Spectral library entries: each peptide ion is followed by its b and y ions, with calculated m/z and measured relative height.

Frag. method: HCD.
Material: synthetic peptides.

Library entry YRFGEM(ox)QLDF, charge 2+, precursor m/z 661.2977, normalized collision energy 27
166.086	999	y1
281.113	601	y2
320.172	302	b2
400.673	198	b6²⁺
464.703	471	b7²⁺
521.245	270	b8²⁺
578.758	315	b9²⁺
653.304	450	b5
800.340	475	b6
928.398	830	b7
1041.482	561	b8
1156.509	428	b9

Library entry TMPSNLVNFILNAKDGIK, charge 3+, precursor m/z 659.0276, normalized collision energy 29
147.113	46	y1
233.095	109	b2
317.218	57	y3
429.756	29	y8²⁺
432.245	22	y4
560.340	27	y5
616.854	34	y11²⁺
631.377	24	y6
666.388	85	y12²⁺
722.930	43	y13²⁺
745.420	89	y7
779.951	88	y14²⁺
823.467	138	y15²⁺
858.504	129	y8
871.994	999	y16²⁺
971.588	68	y9
1118.657	19	y10
1232.700	88	y11
1331.768	42	y12

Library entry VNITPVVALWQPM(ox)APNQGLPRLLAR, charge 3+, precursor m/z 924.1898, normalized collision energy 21
175.119	7	y1
214.119	376	b2
327.203	257	b3
363.243	8	y6²⁺
428.250	508	b4
448.295	5	y8²⁺
525.303	10	b5
617.873	13	y11²⁺
624.372	30	b6
653.391	5	y12²⁺
723.440	49	b7
775.435	187	y14²⁺
794.477	47	b8
839.464	111	y15²⁺
907.561	45	b9
932.504	216	y16²⁺
989.046	107	y17²⁺
1024.565	181	y18²⁺
1074.099	96	y19²⁺
1093.641	17	b10
1123.633	32	y20²⁺
1172.160	999	y21²⁺
1222.683	253	y22²⁺
1279.225	91	y23²⁺
1336.247	8	y24²⁺

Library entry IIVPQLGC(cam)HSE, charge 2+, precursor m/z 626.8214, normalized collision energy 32
148.060	5	y1
227.175	999	b2
235.092	31	y2
295.105	2	y5²⁺
326.244	67	b3
372.151	77	y3
415.677	9	y7²⁺
423.297	2	b4
464.203	574	y8²⁺
513.737	84	y9²⁺
532.182	38	y4
551.355	2	b5
589.203	137	y5
664.439	1	b6
702.288	199	y6
830.346	44	y7
927.399	737	y8
1026.467	147	y9
1139.551	12	y10